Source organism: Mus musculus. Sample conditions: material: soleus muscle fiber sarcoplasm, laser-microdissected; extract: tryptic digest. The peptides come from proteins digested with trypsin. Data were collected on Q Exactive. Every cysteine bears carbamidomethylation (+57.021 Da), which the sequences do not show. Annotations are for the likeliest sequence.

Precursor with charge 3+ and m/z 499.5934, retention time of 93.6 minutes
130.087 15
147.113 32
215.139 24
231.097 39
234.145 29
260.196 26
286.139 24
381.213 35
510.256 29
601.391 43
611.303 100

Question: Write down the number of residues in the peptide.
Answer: 13 residues long.

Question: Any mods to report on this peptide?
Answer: Nope.

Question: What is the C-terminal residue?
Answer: Lysine, written K.

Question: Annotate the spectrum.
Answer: y1 147.113, y2 234.145, y3 381.213, y4 510.256, y5 611.303, b3 286.139, y1-NH3 130.087, internal-TL 215.139, internal-TE 231.097

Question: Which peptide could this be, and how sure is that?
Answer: DGICTLLITEFSK
Assignment confidence: very strong, 99%

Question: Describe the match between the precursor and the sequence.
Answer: Error -0.6 ppm vs. calculated m/z 499.5937.

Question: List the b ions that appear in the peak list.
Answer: b3.

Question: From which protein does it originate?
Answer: Myomesin-1 (Myom1, Q62234), residues 1390 to 1402.